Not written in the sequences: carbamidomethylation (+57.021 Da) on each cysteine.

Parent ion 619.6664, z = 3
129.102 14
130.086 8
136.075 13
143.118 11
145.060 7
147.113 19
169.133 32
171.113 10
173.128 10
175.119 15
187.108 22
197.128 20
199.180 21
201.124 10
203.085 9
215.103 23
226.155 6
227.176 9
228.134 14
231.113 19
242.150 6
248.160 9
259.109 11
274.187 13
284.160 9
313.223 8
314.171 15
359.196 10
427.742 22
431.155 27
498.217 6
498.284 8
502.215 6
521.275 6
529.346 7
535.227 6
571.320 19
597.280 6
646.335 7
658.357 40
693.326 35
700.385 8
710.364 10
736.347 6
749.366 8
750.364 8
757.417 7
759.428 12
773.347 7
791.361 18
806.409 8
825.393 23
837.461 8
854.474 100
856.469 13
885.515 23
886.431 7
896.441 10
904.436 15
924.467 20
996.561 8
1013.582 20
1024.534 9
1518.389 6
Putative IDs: {"EDKEAFAIVPVSPAEVR": "99%"}
Chemical formula: C83H133N21O27
Calculated mass: 1855.9680 Da
Error: +5.1 ppm
Intensity explained: 31%
Backbone bonds with an ion: 9 of 16
Organism: Mus musculus
Observed mass: 1855.977 Da
Order not shown by the fragments: E1-E4, A5-A7, P13-E15
Marked peaks:
129.102 14 ?
130.086 8 ?
136.075 13 ?
143.118 11 ?
145.060 7 ?
147.113 19 ?
169.133 32 ?
171.113 10 ?
173.128 10 ?
175.119 15 y(1)
187.108 22 ?
197.128 20 ?
199.180 21 ?
201.124 10 ?
203.085 9 ?
215.103 23 ?
226.155 6 ?
227.176 9 ?
228.134 14 ?
231.113 19 ?
242.150 6 ?
248.160 9 ?
259.109 11 ?
274.187 13 y(2)
284.160 9 int. PVS
313.223 8 ?
314.171 15 ?
359.196 10 ?
427.742 22 y(8)^2
431.155 27 ?
498.217 6 ?
498.284 8 ?
502.215 6 b(4)
521.275 6 ?
529.346 7 ?
535.227 6 ?
571.320 19 y(5)
597.280 6 ?
646.335 7 ?
658.357 40 y(6)
693.326 35 ?
700.385 8 ?
710.364 10 ?
736.347 6 ?
749.366 8 ?
750.364 8 ?
757.417 7 y(7)
759.428 12 ?
773.347 7 b(7)-18
791.361 18 b(7)
806.409 8 ?
825.393 23 ?
837.461 8 y(8)-17
854.474 100 y(8)
856.469 13 ?
885.515 23 ?
886.431 7 b(8)-18
896.441 10 ?
904.436 15 b(8)
924.467 20 ?
996.561 8 ?
1013.582 20 ?
1024.534 9 ?
1518.389 6 ?
Further peaks fit a co-eluting peptide: DVVVDLVCYR [z=2] - 215.103 = b(2) | 314.171 = b(3) | 498.217 = y(3) | 597.280 = y(4) | 710.364 = y(5) | 825.393 = y(6) | 924.467 = y(7)

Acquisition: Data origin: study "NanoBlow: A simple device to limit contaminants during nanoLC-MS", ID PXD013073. Source species: Mus musculus. Recorded for this sample: material: brain tryptic digest; dose: 100 ng peptide injected. Enzyme: trypsin. Which instrument and fragmentation? Q Exactive and HCD.